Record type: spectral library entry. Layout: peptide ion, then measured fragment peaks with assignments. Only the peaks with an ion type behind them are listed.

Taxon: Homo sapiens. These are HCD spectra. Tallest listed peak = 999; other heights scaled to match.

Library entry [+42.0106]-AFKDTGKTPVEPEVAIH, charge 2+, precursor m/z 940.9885
110.071 Th / 123 (imm. H), 120.080 Th / 68 (imm. F), 156.076 Th / 999 (y1), 227.101 Th / 43 (EP internal), 269.159 Th / 279 (y2)
276.169 Th / 108 (FK internal), 326.170 Th / 113 (PVE internal), 340.197 Th / 199 (y3), 397.206 Th / 96 (PEVA internal), 439.269 Th / 69 (y4)
504.244 Th / 230 (b4), 510.293 Th / 60 (PEVAI internal), 577.296 Th / 28 (a5), 605.287 Th / 114 (b5), 644.307 Th / 27 (b6-H2O)
662.309 Th / 45 (b6), 665.360 Th / 373 (y6), 721.857 Th / 112 (b13²⁺), 722.363 Th / 121 (b13²⁺ 13C), 746.893 Th / 40 (y14²⁺)
762.870 Th / 29 (b14-NH3²⁺), 771.394 Th / 115 (b14²⁺), 790.404 Th / 222 (b7), 794.402 Th / 88 (y7), 797.907 Th / 68 (b15-H2O²⁺)
806.912 Th / 317 (b15²⁺), 810.919 Th / 58 (y15²⁺), 811.426 Th / 76 (y15²⁺ 13C), 863.456 Th / 113 (b16²⁺), 873.436 Th / 45 (b8-H2O)
884.459 Th / 101 (y16²⁺), 891.452 Th / 381 (b8), 931.983 Th / 151 (prec-H2O²⁺), 932.483 Th / 202 (prec-NH3²⁺), 990.522 Th / 455 (y9)
1087.577 Th / 118 (b10), 1091.567 Th / 221 (y10), 1216.612 Th / 349 (b11), 1219.662 Th / 69 (y11), 1276.682 Th / 143 (y12)
1377.736 Th / 160 (y13), 1442.727 Th / 73 (b13), 1492.755 Th / 146 (y14), 1541.789 Th / 95 (b14), 1612.806 Th / 201 (b15)
1725.895 Th / 310 (b16)
Confidence: 99%

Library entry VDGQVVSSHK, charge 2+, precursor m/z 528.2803
101.072 Th / 346 (imm. Q), 110.072 Th / 533 (imm. H), 129.103 Th / 999 (y1-H2O), 130.087 Th / 417 (y1-NH3), 147.114 Th / 639 (y1)
187.109 Th / 769 (a2), 215.104 Th / 450 (b2), 244.129 Th / 220 (a3), 301.115 Th / 162 (DGQ internal), 400.183 Th / 224 (b4)
458.238 Th / 423 (y4), 478.747 Th / 175 (y9²⁺), 519.768 Th / 696 (prec-NH3²⁺), 557.309 Th / 534 (y5), 656.376 Th / 589 (y6)
685.362 Th / 218 (b7), 841.456 Th / 469 (y8), 956.484 Th / 408 (y9)
Confidence: 99%